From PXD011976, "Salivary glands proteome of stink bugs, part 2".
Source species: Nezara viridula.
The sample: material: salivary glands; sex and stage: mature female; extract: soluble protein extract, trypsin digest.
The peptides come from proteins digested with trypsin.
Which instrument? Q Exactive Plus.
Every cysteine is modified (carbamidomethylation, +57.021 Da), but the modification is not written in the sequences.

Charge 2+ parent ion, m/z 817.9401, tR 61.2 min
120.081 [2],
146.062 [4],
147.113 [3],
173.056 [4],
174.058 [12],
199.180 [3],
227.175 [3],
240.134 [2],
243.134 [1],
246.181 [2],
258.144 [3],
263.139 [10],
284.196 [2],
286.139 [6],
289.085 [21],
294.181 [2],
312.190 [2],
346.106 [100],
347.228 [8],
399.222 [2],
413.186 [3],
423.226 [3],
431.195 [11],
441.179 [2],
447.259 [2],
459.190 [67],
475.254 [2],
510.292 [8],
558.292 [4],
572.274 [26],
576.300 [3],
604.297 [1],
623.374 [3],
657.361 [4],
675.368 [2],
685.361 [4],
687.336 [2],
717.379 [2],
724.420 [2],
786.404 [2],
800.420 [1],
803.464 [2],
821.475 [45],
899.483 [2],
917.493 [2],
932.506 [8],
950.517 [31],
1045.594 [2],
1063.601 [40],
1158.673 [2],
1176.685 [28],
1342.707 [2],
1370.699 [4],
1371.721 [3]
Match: [Acetyl]-MDGLLLEPTLYTVK
Estimated confidence: 0.99
Alternative assignments: n/a
PTMs: acetylation on the N-terminus | Formula: C75H123N15O23S | Bonds covered: 13 of 13 | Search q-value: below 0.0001 | Species: Nezara viridula | Neutral mass: 1633.866 Da | Order taken from the database: none
Peak labels: 146.062 is a1, 147.113 is y1, 173.056 is int. DG, 174.058 is b1, 199.180 is int. LL-28, 227.175 is int. LL, 243.134 is int. LE, 246.181 is y2, 284.196 is int. GLL, 286.139 is int. DGL, 289.085 is b2, 294.181 is int. PTL-18, 312.190 is int. PTL, 346.106 is b3, 347.228 is y3, 399.222 is int. DGLL, 431.195 is a4, 441.179 is b4-18, 459.190 is b4, 475.254 is int. PTLY, 510.292 is y4, 572.274 is b5, 576.300 is int. PTLYT, 623.374 is y5, 657.361 is a6, 675.368 is int. PTLYTV, 685.361 is b6, 724.420 is y6, 803.464 is y7-18, 821.475 is y7, 932.506 is y8-18, 950.517 is y8, 1045.594 is y9-18, 1063.601 is y9, 1158.673 is y10-18, 1176.685 is y10